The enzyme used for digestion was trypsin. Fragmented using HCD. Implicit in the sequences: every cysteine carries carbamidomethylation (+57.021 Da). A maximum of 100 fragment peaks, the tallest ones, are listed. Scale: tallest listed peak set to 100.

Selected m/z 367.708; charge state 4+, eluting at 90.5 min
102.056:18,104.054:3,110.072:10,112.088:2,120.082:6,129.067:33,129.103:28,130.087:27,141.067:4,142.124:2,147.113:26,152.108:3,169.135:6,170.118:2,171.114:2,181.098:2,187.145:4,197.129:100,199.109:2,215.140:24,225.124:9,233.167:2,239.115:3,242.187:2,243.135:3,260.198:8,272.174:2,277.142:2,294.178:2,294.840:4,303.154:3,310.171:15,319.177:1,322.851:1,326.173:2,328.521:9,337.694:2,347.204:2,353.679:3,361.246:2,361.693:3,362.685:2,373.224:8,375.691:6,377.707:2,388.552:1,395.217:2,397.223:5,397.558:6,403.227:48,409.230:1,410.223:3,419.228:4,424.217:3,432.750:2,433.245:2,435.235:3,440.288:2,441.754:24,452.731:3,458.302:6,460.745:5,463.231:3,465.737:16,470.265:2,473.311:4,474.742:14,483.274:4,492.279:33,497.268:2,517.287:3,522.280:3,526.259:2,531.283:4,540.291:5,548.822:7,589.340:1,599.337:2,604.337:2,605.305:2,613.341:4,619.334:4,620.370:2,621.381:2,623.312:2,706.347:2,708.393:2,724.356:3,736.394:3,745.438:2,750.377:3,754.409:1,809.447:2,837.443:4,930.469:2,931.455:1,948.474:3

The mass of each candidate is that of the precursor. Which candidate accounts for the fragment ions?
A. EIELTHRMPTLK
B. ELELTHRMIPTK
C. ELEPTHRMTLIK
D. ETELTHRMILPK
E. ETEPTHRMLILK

A, peptide EIELTHRMPTLK. Ion matches (b and y): 15 for A, 13 for B, 7 for C, 1 for D and 3 for E.

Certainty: 99%
Annotated peaks: a1 102.056; imm M 104.054; imm H 110.072; imm R-NH3 112.088; y1-H2O 129.103; y1-NH3 130.087; y1 147.113; a2 215.140; b2-H2O 225.124; y2-H2O 242.187; b2 243.135; y2 260.198; y7³⁺ 294.840; y8³⁺ 328.521; y3 361.246; y6²⁺ 373.224; THR internal 395.217; y10³⁺ 409.230; y7-H2O²⁺ 432.750; y7-NH3²⁺ 433.245; y4-H2O 440.288; y7²⁺ 441.754; y4 458.302; y8-H2O²⁺ 483.274; y8²⁺ 492.279; THRM internal 526.259; y9²⁺ 548.822; y5 589.340; y10-H2O²⁺ 604.337; y10²⁺ 613.341; y6 745.438